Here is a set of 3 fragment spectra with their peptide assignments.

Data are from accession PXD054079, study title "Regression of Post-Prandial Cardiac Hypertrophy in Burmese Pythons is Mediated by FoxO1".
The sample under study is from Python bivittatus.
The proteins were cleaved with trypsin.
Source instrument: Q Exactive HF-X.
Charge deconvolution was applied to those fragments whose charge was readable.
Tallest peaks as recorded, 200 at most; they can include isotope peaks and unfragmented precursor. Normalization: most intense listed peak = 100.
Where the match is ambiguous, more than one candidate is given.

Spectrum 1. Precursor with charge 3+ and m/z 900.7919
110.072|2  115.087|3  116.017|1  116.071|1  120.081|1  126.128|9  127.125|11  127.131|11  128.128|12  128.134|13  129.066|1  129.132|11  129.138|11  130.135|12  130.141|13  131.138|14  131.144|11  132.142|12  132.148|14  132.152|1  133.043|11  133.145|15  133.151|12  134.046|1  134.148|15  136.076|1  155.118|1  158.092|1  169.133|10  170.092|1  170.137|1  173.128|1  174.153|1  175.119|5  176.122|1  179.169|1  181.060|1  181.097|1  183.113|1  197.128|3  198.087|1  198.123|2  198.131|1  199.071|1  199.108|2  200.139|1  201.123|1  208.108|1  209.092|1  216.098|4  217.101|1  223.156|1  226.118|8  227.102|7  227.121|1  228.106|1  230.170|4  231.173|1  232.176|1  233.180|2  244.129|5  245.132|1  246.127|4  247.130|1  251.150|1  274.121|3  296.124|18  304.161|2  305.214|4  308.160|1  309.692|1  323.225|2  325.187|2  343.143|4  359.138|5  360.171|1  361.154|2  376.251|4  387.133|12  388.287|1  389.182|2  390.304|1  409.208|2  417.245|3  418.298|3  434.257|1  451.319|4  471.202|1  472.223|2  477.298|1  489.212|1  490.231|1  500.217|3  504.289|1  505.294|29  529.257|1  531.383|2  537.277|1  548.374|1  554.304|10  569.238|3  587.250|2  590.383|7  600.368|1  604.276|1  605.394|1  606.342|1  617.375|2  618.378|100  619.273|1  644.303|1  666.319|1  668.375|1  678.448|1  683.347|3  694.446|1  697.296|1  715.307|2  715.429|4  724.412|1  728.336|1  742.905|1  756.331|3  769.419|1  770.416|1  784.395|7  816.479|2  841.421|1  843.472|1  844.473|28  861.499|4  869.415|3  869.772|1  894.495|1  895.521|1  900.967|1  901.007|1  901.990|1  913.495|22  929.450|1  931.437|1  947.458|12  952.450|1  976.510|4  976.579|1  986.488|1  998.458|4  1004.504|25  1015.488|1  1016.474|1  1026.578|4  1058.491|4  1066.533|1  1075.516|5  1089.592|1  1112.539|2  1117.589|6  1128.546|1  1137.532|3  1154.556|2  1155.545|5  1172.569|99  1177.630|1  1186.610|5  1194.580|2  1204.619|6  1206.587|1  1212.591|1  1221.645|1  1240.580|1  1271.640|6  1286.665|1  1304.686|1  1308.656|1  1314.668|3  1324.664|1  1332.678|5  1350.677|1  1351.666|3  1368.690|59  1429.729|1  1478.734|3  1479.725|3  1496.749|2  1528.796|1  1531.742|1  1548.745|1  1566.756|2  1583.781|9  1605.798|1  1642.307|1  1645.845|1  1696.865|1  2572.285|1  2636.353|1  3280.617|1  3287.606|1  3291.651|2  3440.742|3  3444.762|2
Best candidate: (tmtpro)-AEIPEC(cam)ISQPVPQYTEHLER
Confidence in the match: 99%
Molecular formula: C112[13C]7H187N29[15N]2O38S | Mass error: -0.4 ppm | Cleavages seen: 19 of 19
Peak labels: 110.07 -> imm H | 126.13 -> reporter | 127.13 -> reporter | 127.13 -> reporter | 128.13 -> reporter | 128.13 -> reporter | 129.13 -> reporter | 129.14 -> reporter | 130.14 -> reporter | 130.14 -> reporter | 131.14 -> reporter | 131.14 -> reporter | 132.14 -> reporter | 132.15 -> reporter | 132.15 -> reporter | 133.04 -> imm C(cam) | 133.15 -> reporter | 133.15 -> reporter | 134.05 -> imm C(cam) 13C | 134.15 -> reporter | 136.08 -> imm Y | 158.09 -> y1-NH3 | 169.13 -> int. PV-CO | 170.14 -> int. PV-CO 13C | 173.13 -> int. IS-CO | 175.12 -> y1 | 176.12 -> y1 13C | 183.11 -> int. IS-H2O | 197.13 -> int. PV | 198.09 -> int. SQ-H2O | 198.12 -> int. QP-CO | 198.13 -> int. PV 13C | 199.11 -> int. PE-CO | 201.12 -> int. IS | 209.09 -> int. PE-H2O | 216.10 -> int. SQ | 217.10 -> int. SQ 13C | 223.16 -> int. HL-CO | 226.12 -> int. QP | 227.10 -> int. PE | 227.12 -> int. QP 13C | 228.11 -> int. PE 13C | 246.13 -> int. C(cam)I-CO | 247.13 -> int. C(cam)I-CO 13C | 251.15 -> int. HL | 274.12 -> int. C(cam)I | 304.16 -> y2 | 305.21 -> whole tag | 325.19 -> int. QPV | 343.14 -> int. C(cam)IS-H2O | 361.15 -> int. C(cam)IS | 376.25 -> b1 | 387.13 -> int. PEC(cam) | 389.18 -> int. PQY | 417.25 -> y3 | 477.30 -> a2 | 489.21 -> int. C(cam)ISQ | 490.23 -> int. PQYT | 500.22 -> int. IPEC(cam) | 505.29 -> b2 | 529.26 -> y8-H2O^2+ | 537.28 -> y4-NH3 | 554.30 -> y4 | 587.25 -> int. PEC(cam)IS | 590.38 -> a3 | 600.37 -> b3-H2O | 618.38 -> b3 | 619.27 -> int. PQYTE | 666.32 -> y5-NH3 | 683.35 -> y5 | 715.31 -> int. PEC(cam)ISQ | 715.43 -> b4 | 756.33 -> int. PQYTEH | 784.40 -> y6 | 816.48 -> a5 | 844.47 -> b5 | 929.45 -> y7-H2O | 947.46 -> y7 | 976.51 -> a6 | 986.49 -> b6-H2O | 1004.50 -> b6 | 1058.49 -> y8-NH3 | 1075.52 -> y8 | 1089.59 -> a7 | 1117.59 -> b7 | 1154.56 -> y9-H2O | 1155.55 -> y9-NH3 | 1172.57 -> y9 | 1186.61 -> b8-H2O | 1204.62 -> b8 | 1271.64 -> y10 | 1304.69 -> a9 | 1314.67 -> b9-H2O | 1332.68 -> b9 | 1350.68 -> y11-H2O | 1351.67 -> y11-NH3 | 1368.69 -> y11 | 1429.73 -> b10 | 1478.73 -> y12-H2O | 1479.73 -> y12-H2O 13C | 1496.75 -> y12 | 1528.80 -> b11 | 1566.76 -> y13-NH3 | 1583.78 -> y13 | 1696.87 -> y14

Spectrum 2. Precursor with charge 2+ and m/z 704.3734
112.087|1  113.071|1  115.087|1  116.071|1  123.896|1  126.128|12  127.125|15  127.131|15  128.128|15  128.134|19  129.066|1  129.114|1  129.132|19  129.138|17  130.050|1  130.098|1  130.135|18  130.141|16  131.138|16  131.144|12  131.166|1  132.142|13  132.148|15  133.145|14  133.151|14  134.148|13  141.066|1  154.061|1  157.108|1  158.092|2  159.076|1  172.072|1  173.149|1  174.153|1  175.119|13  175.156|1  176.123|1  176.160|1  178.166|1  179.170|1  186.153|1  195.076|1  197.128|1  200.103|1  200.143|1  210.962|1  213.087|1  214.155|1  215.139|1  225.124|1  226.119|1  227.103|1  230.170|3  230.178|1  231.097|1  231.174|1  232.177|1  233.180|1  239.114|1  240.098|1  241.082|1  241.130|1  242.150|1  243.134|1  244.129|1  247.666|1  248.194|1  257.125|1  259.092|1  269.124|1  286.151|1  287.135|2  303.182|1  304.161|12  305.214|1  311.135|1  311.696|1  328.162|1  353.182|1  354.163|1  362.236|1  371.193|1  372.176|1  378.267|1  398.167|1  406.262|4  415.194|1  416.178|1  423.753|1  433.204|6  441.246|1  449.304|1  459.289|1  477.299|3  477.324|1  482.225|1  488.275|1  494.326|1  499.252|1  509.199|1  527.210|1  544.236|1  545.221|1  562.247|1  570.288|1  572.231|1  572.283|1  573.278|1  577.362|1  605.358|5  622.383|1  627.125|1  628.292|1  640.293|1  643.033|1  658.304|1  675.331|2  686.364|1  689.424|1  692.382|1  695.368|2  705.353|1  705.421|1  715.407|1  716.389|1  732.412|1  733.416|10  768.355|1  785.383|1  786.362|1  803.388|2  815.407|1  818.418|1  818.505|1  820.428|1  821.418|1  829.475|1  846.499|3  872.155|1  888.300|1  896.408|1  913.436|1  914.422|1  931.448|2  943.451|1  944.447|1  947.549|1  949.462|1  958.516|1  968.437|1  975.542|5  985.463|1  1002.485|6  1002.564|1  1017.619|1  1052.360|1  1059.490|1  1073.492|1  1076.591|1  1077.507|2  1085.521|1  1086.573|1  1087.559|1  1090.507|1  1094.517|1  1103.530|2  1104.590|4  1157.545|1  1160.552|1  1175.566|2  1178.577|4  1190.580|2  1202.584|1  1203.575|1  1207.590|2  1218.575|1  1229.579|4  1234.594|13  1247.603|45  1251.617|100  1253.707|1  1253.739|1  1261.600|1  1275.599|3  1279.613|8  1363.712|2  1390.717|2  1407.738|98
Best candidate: (tmtpro)-TAQQLEEER
Confidence in the match: 99%
Molecular formula: C52[13C]7H99N15[15N]2O22 | Mass error: -0.3 ppm | Cleavages seen: 8 of 8
Peak labels: 112.09 -> imm R-NH3 | 126.13 -> reporter | 127.13 -> reporter | 127.13 -> reporter | 128.13 -> reporter | 128.13 -> reporter | 129.11 -> imm R | 129.13 -> reporter | 129.14 -> reporter | 130.14 -> reporter | 130.14 -> reporter | 131.14 -> reporter | 131.14 -> reporter | 132.14 -> reporter | 132.15 -> reporter | 133.15 -> reporter | 133.15 -> reporter | 134.15 -> reporter | 157.11 -> y1-H2O | 158.09 -> y1-NH3 | 175.12 -> y1 | 176.12 -> y1 13C | 286.15 -> y2-H2O | 287.14 -> y2-NH3 | 304.16 -> y2 | 305.21 -> whole tag | 328.16 -> int. AQQ | 353.18 -> int. QLE-H2O | 354.16 -> int. LEE-H2O | 371.19 -> int. QLE | 372.18 -> int. LEE | 378.27 -> a1 | 406.26 -> b1 | 415.19 -> y3-H2O | 416.18 -> y3-NH3 | 433.20 -> y3 | 441.25 -> int. AQQL | 449.30 -> a2 | 459.29 -> b2-H2O | 477.30 -> b2 | 499.25 -> int. QQLE | 544.24 -> y4-H2O | 545.22 -> y4-NH3 | 562.25 -> y4 | 577.36 -> a3 | 605.36 -> b3 | 658.30 -> y5-NH3 | 675.33 -> y5 | 695.37 -> precursor-H2O^2+ | 705.42 -> a4 | 715.41 -> b4-H2O | 716.39 -> b4-NH3 | 733.42 -> b4 | 785.38 -> y6-H2O | 786.36 -> y6-NH3 | 803.39 -> y6 | 818.51 -> a5 | 829.48 -> b5-NH3 | 846.50 -> b5 | 913.44 -> y7-H2O | 914.42 -> y7-NH3 | 931.45 -> y7 | 947.55 -> a6 | 958.52 -> b6-NH3 | 975.54 -> b6 | 985.46 -> y8-NH3 | 1002.49 -> y8 | 1076.59 -> a7 | 1086.57 -> b7-H2O | 1087.56 -> b7-NH3 | 1104.59 -> b7 | 1407.74 -> precursor

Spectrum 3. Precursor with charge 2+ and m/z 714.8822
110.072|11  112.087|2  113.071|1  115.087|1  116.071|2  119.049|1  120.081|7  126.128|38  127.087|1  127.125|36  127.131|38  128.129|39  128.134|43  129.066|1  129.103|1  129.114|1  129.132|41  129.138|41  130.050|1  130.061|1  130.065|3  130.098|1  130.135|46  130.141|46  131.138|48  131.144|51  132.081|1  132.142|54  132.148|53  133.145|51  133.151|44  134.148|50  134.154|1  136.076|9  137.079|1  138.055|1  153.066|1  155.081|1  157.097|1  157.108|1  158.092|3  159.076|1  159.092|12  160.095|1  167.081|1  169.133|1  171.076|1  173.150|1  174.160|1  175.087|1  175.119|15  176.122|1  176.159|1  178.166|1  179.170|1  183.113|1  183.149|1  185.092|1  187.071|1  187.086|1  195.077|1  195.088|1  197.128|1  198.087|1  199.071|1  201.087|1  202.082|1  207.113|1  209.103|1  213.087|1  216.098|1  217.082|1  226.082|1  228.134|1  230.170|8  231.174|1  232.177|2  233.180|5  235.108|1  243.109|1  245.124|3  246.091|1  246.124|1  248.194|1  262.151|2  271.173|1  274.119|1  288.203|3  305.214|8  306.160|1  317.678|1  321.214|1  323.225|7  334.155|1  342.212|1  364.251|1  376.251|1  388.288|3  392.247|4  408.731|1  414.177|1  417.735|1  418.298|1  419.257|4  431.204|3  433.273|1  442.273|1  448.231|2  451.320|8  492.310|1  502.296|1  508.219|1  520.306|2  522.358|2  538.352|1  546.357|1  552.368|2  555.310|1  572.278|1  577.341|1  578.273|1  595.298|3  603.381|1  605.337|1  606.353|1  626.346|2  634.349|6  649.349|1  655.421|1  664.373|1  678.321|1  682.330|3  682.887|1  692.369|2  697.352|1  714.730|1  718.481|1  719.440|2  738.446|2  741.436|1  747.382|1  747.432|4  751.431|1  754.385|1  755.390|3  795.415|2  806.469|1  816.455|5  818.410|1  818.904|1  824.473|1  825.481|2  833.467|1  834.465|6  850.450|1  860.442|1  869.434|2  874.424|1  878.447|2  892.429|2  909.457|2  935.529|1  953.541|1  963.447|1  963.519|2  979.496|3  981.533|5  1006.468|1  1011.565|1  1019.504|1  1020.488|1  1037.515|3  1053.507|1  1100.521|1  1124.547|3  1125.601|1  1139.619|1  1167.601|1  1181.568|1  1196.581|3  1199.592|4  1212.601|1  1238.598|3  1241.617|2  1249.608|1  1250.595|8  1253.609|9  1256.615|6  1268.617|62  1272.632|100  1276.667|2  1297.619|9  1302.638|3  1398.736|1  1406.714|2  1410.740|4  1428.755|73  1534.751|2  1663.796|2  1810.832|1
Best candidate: (tmtpro)-SQNLSFWSR
Confidence in the match: 99%
Molecular formula: C58[13C]7H98N16[15N]2O18 | Mass error: +1.2 ppm | Cleavages seen: 8 of 8
Peak labels: 112.09 -> imm R-NH3 | 120.08 -> imm F | 126.13 -> reporter | 127.13 -> reporter | 127.13 -> reporter | 128.13 -> reporter | 128.13 -> reporter | 129.11 -> imm R | 129.13 -> reporter | 129.14 -> reporter | 130.14 -> reporter | 130.14 -> reporter | 131.14 -> reporter | 131.14 -> reporter | 132.14 -> reporter | 132.15 -> reporter | 133.15 -> reporter | 133.15 -> reporter | 134.15 -> reporter | 134.15 -> reporter | 157.11 -> y1-H2O | 158.09 -> y1-NH3 | 159.09 -> imm W | 160.10 -> imm W 13C | 175.12 -> y1 | 176.12 -> y1 13C | 245.12 -> y2-NH3 | 246.12 -> y2-NH3 13C | 262.15 -> y2 | 305.21 -> whole tag | 364.25 -> a1 | 392.25 -> b1 | 431.20 -> y3-NH3 | 448.23 -> y3 | 492.31 -> a2 | 502.30 -> b2-H2O | 520.31 -> b2 | 578.27 -> y4-NH3 | 595.30 -> y4 | 606.35 -> a3 | 634.35 -> b3 | 682.33 -> y5 | 719.44 -> a4 | 747.43 -> b4 | 795.42 -> y6 | 806.47 -> a5 | 816.46 -> b5-H2O | 834.47 -> b5 | 892.43 -> y7-NH3 | 909.46 -> y7 | 953.54 -> a6 | 963.52 -> b6-H2O | 981.53 -> b6 | 1019.50 -> y8-H2O | 1020.49 -> y8-NH3 | 1037.52 -> y8 | 1428.76 -> precursor